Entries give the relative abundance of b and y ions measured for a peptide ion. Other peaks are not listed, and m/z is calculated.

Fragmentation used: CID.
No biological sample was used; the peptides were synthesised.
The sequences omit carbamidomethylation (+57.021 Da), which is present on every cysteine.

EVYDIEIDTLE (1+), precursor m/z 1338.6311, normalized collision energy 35
507.209 / 0.01 b4, 590.303 / 0.02 y5, 620.293 / 0.05 b5, 719.346 / 0.02 y6, 749.335 / 0.16 b6
832.430 / 0.04 y7, 862.419 / 0.18 b7, 947.457 / 0.03 y8, 977.446 / 0.12 b8, 1078.494 / 0.54 b9
1110.520 / 0.03 y9, 1191.578 / 1.00 b10, 1209.589 / 0.13 y10

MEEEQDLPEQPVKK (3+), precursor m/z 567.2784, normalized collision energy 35
187.642 / 0.02 y3^2, 261.090 / 0.10 b2, 390.133 / 0.02 b3, 413.245 / 0.11 y7^2, 469.787 / 0.13 y8^2
471.329 / 0.04 y4, 519.176 / 0.02 b4, 527.301 / 0.02 y9^2, 591.330 / 0.05 y10^2, 599.388 / 0.01 y5
647.234 / 0.04 b5, 655.851 / 0.06 y11^2, 720.372 / 1.00 y12^2, 728.430 / 0.02 y6, 762.261 / 0.11 b6
777.361 / 0.04 b13^2, 784.894 / 0.61 y13^2, 825.483 / 0.13 y7, 875.345 / 0.03 b7, 938.567 / 0.02 y8

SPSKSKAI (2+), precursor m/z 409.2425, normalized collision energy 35
132.102 / 0.04 y1, 185.092 / 0.10 b2, 203.139 / 0.08 y2, 272.124 / 0.02 b3, 308.177 / 0.07 b6^2
317.200 / 0.22 y6^2, 331.234 / 0.06 y3, 343.695 / 0.22 b7^2, 365.727 / 0.30 y7^2, 400.219 / 1.00 b4
418.266 / 0.06 y4, 487.251 / 0.02 b5, 546.361 / 0.07 y5, 615.346 / 0.16 b6, 633.393 / 0.18 y6
686.383 / 0.07 b7

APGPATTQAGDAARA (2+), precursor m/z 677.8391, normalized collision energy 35
226.119 / 0.04 b3, 246.156 / 0.02 y2, 316.162 / 0.01 y7^2, 317.193 / 0.05 y3, 323.171 / 0.05 b4
380.191 / 0.01 y8^2, 388.230 / 0.31 y4, 394.208 / 0.05 b5, 481.239 / 0.02 y10^2, 495.256 / 0.04 b6
503.257 / 0.05 y5, 560.279 / 0.26 y6, 565.283 / 0.38 y12^2, 593.794 / 0.55 y13^2, 596.304 / 0.03 b7
631.316 / 0.28 y7, 633.315 / 0.39 b14^2, 642.321 / 1.00 y14^2, 724.362 / 0.04 b8, 759.374 / 0.22 y8
795.400 / 0.05 b9, 852.421 / 0.02 b10, 860.422 / 0.35 y9, 961.470 / 0.24 y10, 967.448 / 0.23 b11
1032.507 / 0.06 y11, 1038.485 / 0.06 b12, 1109.522 / 0.01 b13, 1129.560 / 0.08 y12, 1186.581 / 0.22 y13

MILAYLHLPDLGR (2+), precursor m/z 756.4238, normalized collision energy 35
232.140 / 0.02 y2, 245.132 / 0.06 b2, 345.224 / 0.52 y3, 358.216 / 0.09 b3, 404.227 / 0.05 y7^2
429.253 / 0.11 b4, 460.251 / 0.05 y4, 460.769 / 0.05 y8^2, 542.301 / 0.13 y9^2, 557.304 / 0.91 y5
577.819 / 0.20 y10^2, 584.315 / 0.01 b10^2, 592.316 / 0.25 b5, 634.362 / 0.54 y11^2, 640.857 / 0.01 b11^2
669.368 / 0.02 b12^2, 670.388 / 0.55 y6, 690.904 / 0.08 y12^2, 705.400 / 0.19 b6, 807.447 / 1.00 y7
842.459 / 0.41 b7, 920.531 / 0.51 y8, 955.543 / 0.79 b8, 1052.596 / 0.02 b9, 1083.595 / 0.40 y9
1154.632 / 0.17 y10, 1167.623 / 0.40 b10, 1267.716 / 0.09 y11, 1280.707 / 0.03 b11, 1337.729 / 0.03 b12